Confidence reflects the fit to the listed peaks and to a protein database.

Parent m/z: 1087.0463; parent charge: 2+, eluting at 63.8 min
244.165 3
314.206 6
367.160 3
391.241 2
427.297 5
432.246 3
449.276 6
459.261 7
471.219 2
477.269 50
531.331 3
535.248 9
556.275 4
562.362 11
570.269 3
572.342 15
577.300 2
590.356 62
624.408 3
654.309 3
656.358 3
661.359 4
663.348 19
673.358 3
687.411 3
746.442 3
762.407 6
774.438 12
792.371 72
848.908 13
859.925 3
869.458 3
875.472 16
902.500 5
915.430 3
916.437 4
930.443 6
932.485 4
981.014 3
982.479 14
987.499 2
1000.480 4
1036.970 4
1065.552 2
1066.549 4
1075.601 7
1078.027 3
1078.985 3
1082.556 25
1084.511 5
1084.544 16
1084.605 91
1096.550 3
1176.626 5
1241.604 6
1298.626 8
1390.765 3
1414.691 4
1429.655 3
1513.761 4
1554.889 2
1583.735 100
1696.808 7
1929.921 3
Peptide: SILYIPGMGPLN[Deamidated]NEDVTNPK [0.95]
PTMs: deamidation on N12 | Formula: C96H153N23O32S | Calculated monoisotopic mass: 2172.0773 Da | Error: +0.4 ppm | Residues the ladder does not order: S1-L3, P10-N12, N13-E14, D15-V16, T17-N18, P19-K20
Matched peaks: y15 = 1583.735, y15++ = 792.371, b5 = 590.356, b4 = 477.269, b8 = 875.472, b5-H2O = 572.342, y16++ = 848.908, a5 = 562.362, y12 = 1298.626, y4 = 459.261, y16 = 1696.808, a4 = 449.276, y11 = 1241.604, b3 = 314.206, y17++ = 930.443, y8 = 916.437, b9 = 932.485, y6 = 673.358, parent-H2O++ = 1078.027, y13 = 1429.655, b18 = 1929.921, b6 = 687.411, y2 = 244.165

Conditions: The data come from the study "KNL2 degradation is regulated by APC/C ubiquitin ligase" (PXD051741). The analysed material came from Arabidopsis thaliana. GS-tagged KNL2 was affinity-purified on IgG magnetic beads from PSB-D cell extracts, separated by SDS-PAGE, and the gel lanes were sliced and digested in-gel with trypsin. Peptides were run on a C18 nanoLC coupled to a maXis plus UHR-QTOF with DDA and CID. Sample conditions: extract: IgG bead affinity purification, in-gel tryptic digest. The proteins were cleaved with trypsin. Spectrometer: maXis.